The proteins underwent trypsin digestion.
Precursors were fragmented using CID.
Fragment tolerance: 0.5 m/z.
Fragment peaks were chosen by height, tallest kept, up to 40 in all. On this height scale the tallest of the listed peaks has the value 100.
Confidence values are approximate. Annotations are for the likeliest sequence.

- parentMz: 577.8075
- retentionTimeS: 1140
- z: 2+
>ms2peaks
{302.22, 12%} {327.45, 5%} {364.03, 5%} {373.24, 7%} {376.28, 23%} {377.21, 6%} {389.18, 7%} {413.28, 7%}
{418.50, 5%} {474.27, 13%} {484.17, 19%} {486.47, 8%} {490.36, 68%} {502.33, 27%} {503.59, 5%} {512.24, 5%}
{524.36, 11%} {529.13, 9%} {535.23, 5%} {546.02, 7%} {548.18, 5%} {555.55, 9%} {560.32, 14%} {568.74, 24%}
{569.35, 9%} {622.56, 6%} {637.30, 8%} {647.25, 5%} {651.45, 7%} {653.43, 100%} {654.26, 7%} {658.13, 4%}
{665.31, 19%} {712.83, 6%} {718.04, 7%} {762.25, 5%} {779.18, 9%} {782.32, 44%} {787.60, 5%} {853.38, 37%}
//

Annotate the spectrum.
302.22 -> b3 | 373.24 -> b4 | 376.28 -> y1 | 377.21 -> y1 13C | 474.27 -> a5 | 484.17 -> b5-H2O or y6++ | 490.36 -> y2 | 502.33 -> b5 | 568.74 -> precursor-H2O++ | 637.30 -> a6 | 647.25 -> b6-H2O | 653.43 -> y3 | 654.26 -> y3 13C | 665.31 -> b6 | 762.25 -> b7-NH3 | 782.32 -> y4 | 853.38 -> y5

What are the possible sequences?
MGIAEYNK(+229.16) (confident, 99%)